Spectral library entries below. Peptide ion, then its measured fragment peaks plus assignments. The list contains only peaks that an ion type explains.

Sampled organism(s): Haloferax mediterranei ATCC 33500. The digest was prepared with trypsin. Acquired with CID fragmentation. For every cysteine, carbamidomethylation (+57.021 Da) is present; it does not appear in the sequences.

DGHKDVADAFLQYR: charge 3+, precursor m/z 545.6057
MZ=72.08; ab=355; ion=V immonium / MZ=86.10; ab=614; ion=L/I immonium / MZ=101.07; ab=98; ion=Q immonium / MZ=110.07; ab=283; ion=H immonium / MZ=120.08; ab=650; ion=F immonium / MZ=136.07; ab=270; ion=Y immonium / MZ=175.12; ab=96; ion=y1 / MZ=258.11; ab=114; ion=internal ADA / MZ=290.16; ab=135; ion=y4²⁺ / MZ=292.10; ab=155; ion=b3-H2O /
MZ=310.11; ab=155; ion=b3 / MZ=334.14; ab=150; ion=internal DAF / MZ=338.19; ab=242; ion=y2 / MZ=362.17; ab=183; ion=b7²⁺ / MZ=363.70; ab=172; ion=y5²⁺ / MZ=410.68; ab=185; ion=b8-H2O²⁺ / MZ=419.68; ab=260; ion=b8²⁺ / MZ=446.20; ab=408; ion=b9-H2O²⁺ / MZ=449.21; ab=246; ion=y3-NH3 / MZ=455.21; ab=322; ion=b9²⁺ /
MZ=456.74; ab=121; ion=y7²⁺ / MZ=466.24; ab=999; ion=y3 / MZ=520.23; ab=169; ion=b10-NH3²⁺ / MZ=528.74; ab=161; ion=b10²⁺ / MZ=539.59; ab=116; ion=precursor-H2O³⁺ / MZ=539.93; ab=179; ion=precursor-NH3³⁺ / MZ=541.78; ab=134; ion=y9²⁺ / MZ=579.32; ab=807; ion=y4 / MZ=585.28; ab=161; ion=b11²⁺ / MZ=649.31; ab=138; ion=b12²⁺ /
MZ=652.30; ab=101; ion=b6 / MZ=723.35; ab=140; ion=b7 / MZ=726.40; ab=473; ion=y5 / MZ=797.43; ab=180; ion=y6 / MZ=838.37; ab=210; ion=b8 / MZ=909.40; ab=140; ion=b9
Confidence in the match: 99%